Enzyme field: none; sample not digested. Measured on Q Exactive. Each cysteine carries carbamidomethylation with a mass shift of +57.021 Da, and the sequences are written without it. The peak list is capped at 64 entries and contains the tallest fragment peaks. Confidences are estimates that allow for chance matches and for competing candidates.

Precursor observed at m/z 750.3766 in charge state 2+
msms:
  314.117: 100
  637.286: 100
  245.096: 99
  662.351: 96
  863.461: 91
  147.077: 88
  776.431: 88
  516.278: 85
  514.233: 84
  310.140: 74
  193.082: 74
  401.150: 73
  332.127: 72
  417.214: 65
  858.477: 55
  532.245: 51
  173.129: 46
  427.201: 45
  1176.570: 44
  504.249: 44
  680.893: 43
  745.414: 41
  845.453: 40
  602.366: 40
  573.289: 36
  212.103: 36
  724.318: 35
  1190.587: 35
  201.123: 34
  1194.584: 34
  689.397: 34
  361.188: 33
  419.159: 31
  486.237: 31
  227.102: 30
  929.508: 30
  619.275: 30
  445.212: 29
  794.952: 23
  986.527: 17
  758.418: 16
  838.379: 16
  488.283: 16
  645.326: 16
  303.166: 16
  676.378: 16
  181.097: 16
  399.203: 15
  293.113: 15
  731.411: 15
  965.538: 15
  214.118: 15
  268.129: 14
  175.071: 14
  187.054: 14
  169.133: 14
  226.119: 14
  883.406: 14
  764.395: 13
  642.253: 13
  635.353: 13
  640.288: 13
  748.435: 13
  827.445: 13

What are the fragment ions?
193.08 y_2
637.29 y_6
724.32 y_7
175.07 b_2
303.17 b_3
417.21 b_4
516.28 b_5
776.43 b_7
863.46 b_8
1194.58 b_11
573.29 y_6-CH4SO
619.28 y_6-H2O
399.20 b_4-H2O
758.42 b_7-H2O
845.45 b_8-H2O
1176.57 b_11-H2O
147.08 a_2
488.28 a_5
748.44 a_7
314.12 SPM[+15.9949]-H2O internal
332.13 SPM[+15.9949] internal
361.19 NVF internal
419.16 SPM[+15.9949]S internal
445.21 LSPM[+15.9949] internal
532.25 PM[+15.9949]SIS internal

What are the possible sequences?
{"SSKNVFLSPM[+15.9949]SISS": 0.99}

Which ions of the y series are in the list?
y2, y6 and y7.

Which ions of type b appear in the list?
b2, b3, b4, b5, b7, b8 and b11.